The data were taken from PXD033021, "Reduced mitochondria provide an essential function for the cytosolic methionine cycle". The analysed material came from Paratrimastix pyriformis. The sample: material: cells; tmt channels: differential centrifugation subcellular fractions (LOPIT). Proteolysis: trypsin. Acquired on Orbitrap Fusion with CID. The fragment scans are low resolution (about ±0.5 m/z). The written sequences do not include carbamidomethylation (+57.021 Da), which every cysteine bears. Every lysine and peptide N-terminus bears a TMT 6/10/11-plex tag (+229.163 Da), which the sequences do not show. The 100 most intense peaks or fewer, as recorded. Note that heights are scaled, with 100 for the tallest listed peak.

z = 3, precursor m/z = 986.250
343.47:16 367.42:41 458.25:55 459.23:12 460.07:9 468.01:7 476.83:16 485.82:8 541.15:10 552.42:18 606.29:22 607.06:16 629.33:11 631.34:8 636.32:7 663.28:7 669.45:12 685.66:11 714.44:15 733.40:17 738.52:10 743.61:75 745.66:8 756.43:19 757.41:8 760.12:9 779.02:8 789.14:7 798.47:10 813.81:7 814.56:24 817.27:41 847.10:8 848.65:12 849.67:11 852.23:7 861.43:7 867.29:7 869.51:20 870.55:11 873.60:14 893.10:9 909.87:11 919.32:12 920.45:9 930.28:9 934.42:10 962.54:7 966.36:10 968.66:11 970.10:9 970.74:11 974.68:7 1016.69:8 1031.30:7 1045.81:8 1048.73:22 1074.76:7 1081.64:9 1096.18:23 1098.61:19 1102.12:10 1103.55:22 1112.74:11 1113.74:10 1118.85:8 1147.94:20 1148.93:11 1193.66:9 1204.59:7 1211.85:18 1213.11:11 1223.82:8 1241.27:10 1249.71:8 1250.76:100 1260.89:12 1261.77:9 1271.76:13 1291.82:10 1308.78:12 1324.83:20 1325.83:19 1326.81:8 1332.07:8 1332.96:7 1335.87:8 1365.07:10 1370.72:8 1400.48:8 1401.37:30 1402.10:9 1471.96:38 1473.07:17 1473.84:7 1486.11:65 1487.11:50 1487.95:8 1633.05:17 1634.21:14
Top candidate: IDPNSLTQLLFPQLVEADKK
Posterior probability: 0.99
Chemical formula: C127[13C]12H229N28[15N]3O38 | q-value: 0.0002 | Neutral mass: 2955.728 Da | Order taken from the database: P3-N4, P12-Q13, E16-A17
Peak assignments:
- 733.40: y2+ +KK
- 367.42: y2++
- 848.65: y3+ +D
- 1048.73: y5+ +EA
- 1147.94: y6+ +V
- 1260.89: y7+ +L
- 1486.11: y9+ +PQ
- 743.61: y9++
- 1633.05: y10+ +F
- 817.27: y10++
- 873.60: y11++ +L
- 930.28: y12++ +L
- 343.47: b1+ +I
- 458.25: b2+ +D
- 669.45: b4+ +PN
- 756.43: b5+ +S
- 869.51: b6+ +L
- 970.74: b7+ +T
- 1098.61: b8+ +Q
- 1211.85: b9+ +L
- 1324.83: b10+ +L
- 1471.96: b11+ +F
- 1112.74: b18++
- 738.52: b5-H2O+
- 1081.64: b8-NH3+
- 459.23: b2+ isotope
- 757.41: b5+ isotope
- 870.55: b6+ isotope
- 1148.93: y6+ isotope
- 1261.77: y7+ isotope
- 1325.83: b10+ isotope
- 1473.07: b11+ isotope
- 1487.11: y9+ isotope
- 1634.21: y10+ isotope